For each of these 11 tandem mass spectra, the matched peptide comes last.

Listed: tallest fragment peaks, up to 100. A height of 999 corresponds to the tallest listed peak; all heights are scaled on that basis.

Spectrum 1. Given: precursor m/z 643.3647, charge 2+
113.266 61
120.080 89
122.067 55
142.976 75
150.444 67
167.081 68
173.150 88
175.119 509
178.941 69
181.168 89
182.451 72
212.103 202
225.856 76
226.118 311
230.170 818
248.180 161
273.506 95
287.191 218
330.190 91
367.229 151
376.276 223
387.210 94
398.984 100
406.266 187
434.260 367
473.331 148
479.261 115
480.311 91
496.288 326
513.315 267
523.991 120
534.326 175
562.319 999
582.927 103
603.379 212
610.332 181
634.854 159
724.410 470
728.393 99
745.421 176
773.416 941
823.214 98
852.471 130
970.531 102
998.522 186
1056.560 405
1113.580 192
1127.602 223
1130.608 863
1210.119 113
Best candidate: [+229.1629]-GFQPNPQLR
Conf.: near certain
Share of listed intensity explained: 61%
Bond coverage: 6 of 8
Labelled peaks: y1 +R (175.119), y4 +PQL (513.315), y6 +PN (724.410), y7 +Q (852.471), b1 +[+229.1629]-G (287.191), b2 +F (434.260), b3 +Q (562.319), b5 +PN (773.416), b7 +PQ (998.522), y4-NH3 (496.288), y5-NH3 (610.332), a2 (406.266), a3 (534.326), a5 (745.421), a7 (970.531), parent-NH3²⁺ (634.854), internal-PN (212.103), internal-QP (226.118), F immonium (120.080), intact tag (230.170)

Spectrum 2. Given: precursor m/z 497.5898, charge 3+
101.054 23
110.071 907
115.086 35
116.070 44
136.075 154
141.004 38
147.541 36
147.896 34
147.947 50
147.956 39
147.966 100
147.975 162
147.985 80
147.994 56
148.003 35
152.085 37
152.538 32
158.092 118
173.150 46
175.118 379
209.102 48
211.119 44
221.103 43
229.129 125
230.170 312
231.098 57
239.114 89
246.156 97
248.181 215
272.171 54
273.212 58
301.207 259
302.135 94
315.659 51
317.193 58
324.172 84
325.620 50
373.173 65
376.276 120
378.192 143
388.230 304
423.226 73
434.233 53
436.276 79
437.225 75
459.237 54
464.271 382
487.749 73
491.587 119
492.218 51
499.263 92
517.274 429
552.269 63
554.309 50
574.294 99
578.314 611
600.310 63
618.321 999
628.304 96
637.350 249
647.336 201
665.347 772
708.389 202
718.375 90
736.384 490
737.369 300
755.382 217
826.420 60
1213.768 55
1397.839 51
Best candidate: [+229.1629]-AYNSAHTEAAAR
Conf.: near certain
Share of listed intensity explained: 82%
Bond coverage: 11 of 11
Labelled peaks: y1 +R (175.118), y2 +A (246.156), y3 +A (317.193), y4 +A (388.230), y5 +E (517.274), y6 +T (618.321), y7 +H (755.382), y7²⁺ (378.192), y8 +A (826.420), b1 +[+229.1629]-A (301.207), b2 +Y (464.271), b3 +N (578.314), b4 +S (665.347), b5 +A (736.384), b6²⁺ +H (437.225), b7²⁺ +T (487.749), b8²⁺ +E (552.269), y1-NH3 (158.092), y2-NH3 (229.129), y5-H2O (499.263), y6-H2O (600.310), y7-H2O (737.369), b4-H2O (647.336), b5-H2O (718.375), a1 (273.212), a2 (436.276), a4 (637.350), a5 (708.389), parent-H2O³⁺ (491.587), internal-AH (209.102), internal-HT-CO (211.119), internal-HT-H2O (221.103), internal-TE (231.098), internal-HT (239.114), internal-TEA (302.135), internal-TEAA (373.173), H immonium (110.071), Y immonium (136.075), intact tag (230.170)

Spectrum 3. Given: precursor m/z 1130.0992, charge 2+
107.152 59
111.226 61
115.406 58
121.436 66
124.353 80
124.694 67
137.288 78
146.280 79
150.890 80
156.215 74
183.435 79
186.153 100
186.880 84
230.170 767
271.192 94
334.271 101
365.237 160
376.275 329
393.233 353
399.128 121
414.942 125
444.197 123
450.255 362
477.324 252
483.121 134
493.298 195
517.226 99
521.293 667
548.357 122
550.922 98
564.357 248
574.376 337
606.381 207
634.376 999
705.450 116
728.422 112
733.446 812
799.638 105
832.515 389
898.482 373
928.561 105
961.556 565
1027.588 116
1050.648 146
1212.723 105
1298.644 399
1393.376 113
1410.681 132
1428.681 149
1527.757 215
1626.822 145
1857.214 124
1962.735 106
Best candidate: [+229.1629]-YGALVVEPTSDGNYSTK[+229.1629]
Conf.: near certain
Share of listed intensity explained: 64%
Bond coverage: 11 of 16
Labelled peaks: y1 +K[+229.1629] (376.275), y2 +T (477.324), y3 +S (564.357), y6 +GNY (898.482), y10 (1298.644), b1 +[+229.1629]-Y (393.233), b2 +G (450.255), b3 +A (521.293), b4 +L (634.376), b5 +V (733.446), b6 +V (832.515), b7 +E (961.556), a1 (365.237), a3 (493.298), a4 (606.381), a5 (705.450), intact tag (230.170)

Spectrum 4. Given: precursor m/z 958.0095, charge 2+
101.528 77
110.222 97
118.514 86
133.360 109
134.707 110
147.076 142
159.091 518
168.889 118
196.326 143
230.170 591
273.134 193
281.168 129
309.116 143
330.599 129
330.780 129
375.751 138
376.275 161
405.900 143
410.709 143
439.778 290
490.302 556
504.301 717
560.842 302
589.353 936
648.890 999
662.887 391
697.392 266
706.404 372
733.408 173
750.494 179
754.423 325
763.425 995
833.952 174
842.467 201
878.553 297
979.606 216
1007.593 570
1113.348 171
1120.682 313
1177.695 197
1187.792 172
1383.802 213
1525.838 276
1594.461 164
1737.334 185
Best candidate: [+229.1629]-YK[+229.1629]QEIGFSNWGQ
Conf.: near certain
Share of listed intensity explained: 49%
Bond coverage: 9 of 11
Labelled peaks: y1 +Q (147.076), b2 +[+229.1629]-YK[+229.1629] (750.494), b3 +Q (878.553), b4 +E (1007.593), b5 +I (1120.682), b6 +G (1177.695), b6²⁺ (589.353), b7²⁺ +F (662.887), b8²⁺ +S (706.404), b9 +N (1525.838), b9²⁺ (763.425), b8-H2O²⁺ (697.392), b9-H2O²⁺ (754.423), W immonium (159.091), intact tag (230.170)

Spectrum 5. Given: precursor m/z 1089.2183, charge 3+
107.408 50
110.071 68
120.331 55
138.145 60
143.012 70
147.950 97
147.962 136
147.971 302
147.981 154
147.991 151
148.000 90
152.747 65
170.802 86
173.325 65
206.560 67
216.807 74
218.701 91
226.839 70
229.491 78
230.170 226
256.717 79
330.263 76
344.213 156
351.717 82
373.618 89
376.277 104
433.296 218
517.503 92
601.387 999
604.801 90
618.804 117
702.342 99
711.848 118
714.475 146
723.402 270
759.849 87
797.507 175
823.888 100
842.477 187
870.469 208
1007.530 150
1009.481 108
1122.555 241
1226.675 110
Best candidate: [+229.1629]-GGPPGQFHDNANGGQNGTVQEIM[+15.9949]IPAGK[+229.1629]
Conf.: very likely
Share of listed intensity explained: 59%
Bond coverage: 10 of 27
Labelled peaks: y1 +K[+229.1629] (376.277), y2 +G (433.296), y4 +PA (601.387), y5 +I (714.475), b2 +[+229.1629]-GG (344.213), b6 (723.402), b7 +F (870.469), b8 +H (1007.530), b9 +D (1122.555), b10²⁺ +N (618.804), y6-CH4SO (797.507), b12-H2O²⁺ (702.342), b14-NH3²⁺ (759.849), b15-NH3²⁺ (823.888), b19-NH3²⁺ (1009.481), a7 (842.477), H immonium (110.071), intact tag (230.170)

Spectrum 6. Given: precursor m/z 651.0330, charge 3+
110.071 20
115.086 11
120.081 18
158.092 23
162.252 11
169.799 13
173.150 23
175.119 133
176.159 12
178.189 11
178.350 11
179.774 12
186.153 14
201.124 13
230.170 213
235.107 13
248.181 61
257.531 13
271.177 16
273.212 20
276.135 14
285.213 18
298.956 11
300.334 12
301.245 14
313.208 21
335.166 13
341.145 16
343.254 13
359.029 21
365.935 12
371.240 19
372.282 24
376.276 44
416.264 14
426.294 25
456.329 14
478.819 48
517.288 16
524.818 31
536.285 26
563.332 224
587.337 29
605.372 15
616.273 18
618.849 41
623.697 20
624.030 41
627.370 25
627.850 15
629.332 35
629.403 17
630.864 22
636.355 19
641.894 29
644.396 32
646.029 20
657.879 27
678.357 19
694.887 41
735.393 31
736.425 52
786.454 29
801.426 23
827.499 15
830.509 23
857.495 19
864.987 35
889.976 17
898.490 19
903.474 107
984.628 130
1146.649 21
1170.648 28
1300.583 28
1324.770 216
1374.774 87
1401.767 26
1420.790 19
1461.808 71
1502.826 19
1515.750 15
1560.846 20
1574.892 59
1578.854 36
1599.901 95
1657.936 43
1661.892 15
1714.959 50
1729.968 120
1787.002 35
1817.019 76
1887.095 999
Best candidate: [+229.1629]-M[+15.9949]LSNK[+229.1629]PQDFQIR
Conf.: near certain
Share of listed intensity explained: 36%
Bond coverage: 9 of 11
Labelled peaks: y1 +R (175.119), y3 +QI (416.264), y4 +F (563.332), y5 +D (678.357), y7 +PQ (903.474), y8²⁺ +K[+229.1629] (630.864), y9 +N (1374.774), y10 +S (1461.808), y11 +L (1574.892), b5²⁺ (524.818), b8²⁺ +PQD (694.887), y1-NH3 (158.092), y2-NH3 (271.177), b2-CH4SO (426.294), b4-CH4SO (627.370), b5-CH4SO (984.628), b8-CH4SO (1324.770), b10-CH4SO (1599.901), F immonium (120.081), intact tag (230.170)

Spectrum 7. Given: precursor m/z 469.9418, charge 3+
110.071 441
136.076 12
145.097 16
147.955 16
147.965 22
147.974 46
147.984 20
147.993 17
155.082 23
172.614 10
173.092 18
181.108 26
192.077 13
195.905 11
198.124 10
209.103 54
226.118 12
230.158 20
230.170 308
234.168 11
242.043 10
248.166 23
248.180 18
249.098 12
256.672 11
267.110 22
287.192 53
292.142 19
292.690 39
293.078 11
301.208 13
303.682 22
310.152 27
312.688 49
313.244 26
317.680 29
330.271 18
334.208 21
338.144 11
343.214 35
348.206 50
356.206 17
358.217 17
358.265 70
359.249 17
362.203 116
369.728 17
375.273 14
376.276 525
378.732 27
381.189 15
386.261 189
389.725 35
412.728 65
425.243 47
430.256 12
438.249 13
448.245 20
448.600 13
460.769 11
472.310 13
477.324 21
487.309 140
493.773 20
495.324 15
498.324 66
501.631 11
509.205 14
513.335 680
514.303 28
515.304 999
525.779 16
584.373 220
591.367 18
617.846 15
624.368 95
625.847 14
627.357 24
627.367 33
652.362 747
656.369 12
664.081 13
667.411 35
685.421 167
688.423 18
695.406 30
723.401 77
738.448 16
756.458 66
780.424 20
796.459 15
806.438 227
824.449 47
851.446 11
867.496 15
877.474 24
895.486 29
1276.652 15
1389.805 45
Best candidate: [+229.1629]-GVEHATAHK[+229.1629]
Conf.: near certain
Share of listed intensity explained: 84%
Bond coverage: 8 of 8
Labelled peaks: y1 +K[+229.1629] (376.276), y2 +H (513.335), y3 +A (584.373), y3²⁺ (292.690), y4 +T (685.421), y4²⁺ (343.214), y5 +A (756.458), y5²⁺ (378.732), b1 +[+229.1629]-G (287.192), b2 +V (386.261), b3 +E (515.304), b4 +H (652.362), b5 +A (723.401), b5²⁺ (362.203), b6 +T (824.449), b6²⁺ (412.728), b7 +A (895.486), b7²⁺ (448.245), y1-NH3 (359.249), y2-H2O (495.324), y4-H2O (667.411), y4-H2O²⁺ (334.208), y5-H2O (738.448), y5-H2O²⁺ (369.728), b4-H2O²⁺ (317.680), b6-H2O (806.438), b7-H2O (877.474), a2 (358.265), a3 (487.309), a4 (624.368), a5 (695.406), a7 (867.496), internal-AT-CO (145.097), internal-AT-H2O (155.082), internal-AT (173.092), internal-HA-CO (181.108), internal-HA (209.103), internal-EH-H2O (249.098), internal-EH (267.110), internal-HAT-H2O (292.142), internal-HAT (310.152), internal-EHA (338.144), internal-HATA (381.189), H immonium (110.071), intact tag (230.170)

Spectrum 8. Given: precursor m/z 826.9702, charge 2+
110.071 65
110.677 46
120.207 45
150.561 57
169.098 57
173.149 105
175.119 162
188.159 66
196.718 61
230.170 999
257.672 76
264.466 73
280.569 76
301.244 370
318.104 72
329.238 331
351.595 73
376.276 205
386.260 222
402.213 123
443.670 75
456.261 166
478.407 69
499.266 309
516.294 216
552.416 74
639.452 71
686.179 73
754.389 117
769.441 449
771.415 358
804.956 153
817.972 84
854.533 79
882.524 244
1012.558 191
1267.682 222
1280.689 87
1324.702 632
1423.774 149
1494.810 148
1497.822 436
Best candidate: [+229.1629]-VGPSAGAIPGTPPFR
Conf.: near certain
Share of listed intensity explained: 66%
Bond coverage: 7 of 14
Labelled peaks: y1 +R (175.119), y4 +PPF (516.294), y7 +PGT (771.415), y10 +GAI (1012.558), y13 +PSA (1267.682), y14 +G (1324.702), b1 +[+229.1629]-V (329.238), b2 +G (386.260), b7 (769.441), b8 +I (882.524), y3-NH3 (402.213), y4-NH3 (499.266), y7-NH3 (754.389), a1 (301.244), a8 (854.533), parent-H2O²⁺ (817.972), intact tag (230.170)

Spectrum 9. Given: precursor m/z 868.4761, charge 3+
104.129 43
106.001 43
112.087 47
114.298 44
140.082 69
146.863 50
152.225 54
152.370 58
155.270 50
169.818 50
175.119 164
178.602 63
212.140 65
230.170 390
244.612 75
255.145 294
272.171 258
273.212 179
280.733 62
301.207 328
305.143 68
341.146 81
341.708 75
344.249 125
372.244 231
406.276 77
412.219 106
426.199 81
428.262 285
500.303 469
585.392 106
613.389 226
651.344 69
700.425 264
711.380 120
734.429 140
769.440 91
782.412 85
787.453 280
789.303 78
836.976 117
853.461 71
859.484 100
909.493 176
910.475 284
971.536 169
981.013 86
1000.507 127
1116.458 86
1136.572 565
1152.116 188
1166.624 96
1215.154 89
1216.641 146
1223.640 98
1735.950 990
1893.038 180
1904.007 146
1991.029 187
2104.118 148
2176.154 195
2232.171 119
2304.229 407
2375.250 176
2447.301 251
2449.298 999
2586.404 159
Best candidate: [+229.1629]-AAQISSPSLQVRPEGAAPGEGVPR
Conf.: near certain
Share of listed intensity explained: 57%
Bond coverage: 15 of 23
Labelled peaks: y1 +R (175.119), y2 +P (272.171), y4 +GV (428.262), y7 +PGE (711.380), y8 +A (782.412), y9 +A (853.461), y10 +G (910.475), y12 +PE (1136.572), y19 (1904.007), y20 +S (1991.029), y21 +I (2104.118), y22 +Q (2232.171), y23²⁺ +A (1152.116), b1 +[+229.1629]-A (301.207), b2 +A (372.244), b3 +Q (500.303), b4 +I (613.389), b5 +S (700.425), b6 +S (787.453), b8 +PS (971.536), b12²⁺ (734.429), b17 (1893.038), b20 +PGE (2176.154), b22²⁺ +GV (1166.624), b23²⁺ +P (1215.154), y2-NH3 (255.145), b6-H2O (769.440), a1 (273.212), a2 (344.249), a4 (585.392), internal-PGEG (341.146), internal-PEGAA (426.199), R-NH3 immonium (112.087), intact tag (230.170)

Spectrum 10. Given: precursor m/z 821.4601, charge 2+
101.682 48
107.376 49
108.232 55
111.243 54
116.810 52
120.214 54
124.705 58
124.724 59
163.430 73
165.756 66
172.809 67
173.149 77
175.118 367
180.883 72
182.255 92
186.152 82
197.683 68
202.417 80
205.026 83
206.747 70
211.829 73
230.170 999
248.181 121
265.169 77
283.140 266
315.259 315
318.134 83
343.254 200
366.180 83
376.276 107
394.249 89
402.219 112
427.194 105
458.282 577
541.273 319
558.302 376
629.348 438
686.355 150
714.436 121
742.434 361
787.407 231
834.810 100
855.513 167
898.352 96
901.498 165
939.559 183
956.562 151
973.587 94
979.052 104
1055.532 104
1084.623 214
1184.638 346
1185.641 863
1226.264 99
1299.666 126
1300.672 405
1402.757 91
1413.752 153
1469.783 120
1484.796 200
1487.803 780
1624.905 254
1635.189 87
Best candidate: [+229.1629]-LDGNLLTQPGQTR
Conf.: near certain
Share of listed intensity explained: 49%
Bond coverage: 8 of 12
Labelled peaks: y1 +R (175.118), y5 (558.302), y6 +Q (686.355), y7 +T (787.407), y11 (1184.638), y12 +D (1299.666), b1 +[+229.1629]-L (343.254), b2 +D (458.282), b4 +GN (629.348), b5 +L (742.434), b6 +L (855.513), b7 +T (956.562), b8 +Q (1084.623), y5-NH3 (541.273), a1 (315.259), a5 (714.436), internal-QPG (283.140), intact tag (230.170)

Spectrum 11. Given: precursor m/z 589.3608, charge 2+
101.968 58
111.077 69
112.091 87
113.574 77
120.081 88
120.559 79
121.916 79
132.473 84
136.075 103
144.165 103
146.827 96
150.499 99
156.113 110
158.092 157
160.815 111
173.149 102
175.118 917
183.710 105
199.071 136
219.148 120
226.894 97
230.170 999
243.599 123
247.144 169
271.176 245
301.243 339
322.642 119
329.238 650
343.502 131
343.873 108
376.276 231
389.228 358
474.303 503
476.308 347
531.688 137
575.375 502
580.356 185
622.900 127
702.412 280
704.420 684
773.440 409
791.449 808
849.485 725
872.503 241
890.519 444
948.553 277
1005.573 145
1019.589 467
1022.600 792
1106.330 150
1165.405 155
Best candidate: [+229.1629]-VFVESVLR
Conf.: near certain
Share of listed intensity explained: 64%
Bond coverage: 7 of 7
Labelled peaks: y1 +R (175.118), y4 +SVL (474.303), y6 +VE (702.412), y7 +F (849.485), b1 +[+229.1629]-V (329.238), b2 +F (476.308), b3 +V (575.375), b4 +E (704.420), b5 +S (791.449), b6 +V (890.519), y1-NH3 (158.092), y2-NH3 (271.176), b5-H2O (773.440), b6-H2O (872.503), a1 (301.243), parent-H2O²⁺ (580.356), internal-FV-CO (219.148), internal-FV (247.144), F immonium (120.081), intact tag (230.170)

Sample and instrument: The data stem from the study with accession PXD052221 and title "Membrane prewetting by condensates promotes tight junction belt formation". Organism(s): Canis lupus familiaris. Proteolytic enzyme: trypsin. For these measurements the instrument was Orbitrap Fusion Lumos.